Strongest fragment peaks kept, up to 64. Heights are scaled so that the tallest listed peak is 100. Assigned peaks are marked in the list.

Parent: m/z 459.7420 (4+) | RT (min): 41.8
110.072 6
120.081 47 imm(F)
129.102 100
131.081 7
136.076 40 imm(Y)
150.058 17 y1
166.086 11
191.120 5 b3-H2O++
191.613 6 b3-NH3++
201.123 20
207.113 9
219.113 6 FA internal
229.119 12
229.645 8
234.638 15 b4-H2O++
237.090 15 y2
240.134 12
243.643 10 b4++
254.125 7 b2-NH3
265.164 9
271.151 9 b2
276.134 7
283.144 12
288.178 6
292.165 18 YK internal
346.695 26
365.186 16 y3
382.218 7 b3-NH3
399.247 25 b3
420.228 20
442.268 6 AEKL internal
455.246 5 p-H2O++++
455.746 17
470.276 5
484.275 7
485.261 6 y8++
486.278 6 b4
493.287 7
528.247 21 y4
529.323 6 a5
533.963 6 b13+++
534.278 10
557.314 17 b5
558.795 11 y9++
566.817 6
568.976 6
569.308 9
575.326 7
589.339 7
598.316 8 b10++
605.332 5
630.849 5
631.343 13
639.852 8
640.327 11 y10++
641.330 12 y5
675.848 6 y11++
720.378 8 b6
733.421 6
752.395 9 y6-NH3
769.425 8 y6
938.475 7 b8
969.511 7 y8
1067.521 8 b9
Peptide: RNKSAYFAEKLYKSM
ID confidence: 0.99
Modified residues: none; Matched intensity: 51%; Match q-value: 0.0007; Source protein: Annexin A4 (ANXA4, P09525); Protein positions: 244-258; Taxon: Homo sapiens; Precursor neutral mass: 1834.939 Da; Stretches of unproven order: R1-N2

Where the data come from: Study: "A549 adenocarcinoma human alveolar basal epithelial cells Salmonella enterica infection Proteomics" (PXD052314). Species in the dataset: Escherichia coli and Homo sapiens. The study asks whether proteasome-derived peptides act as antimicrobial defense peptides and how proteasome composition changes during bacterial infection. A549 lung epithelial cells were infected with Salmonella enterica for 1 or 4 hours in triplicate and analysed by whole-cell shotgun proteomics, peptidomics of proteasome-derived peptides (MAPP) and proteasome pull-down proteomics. Conditions of this sample: strain: A549; material: cells. Measurement was carried out with no protease digestion. Instrument = Orbitrap Exploris 480; fragmentation = HCD.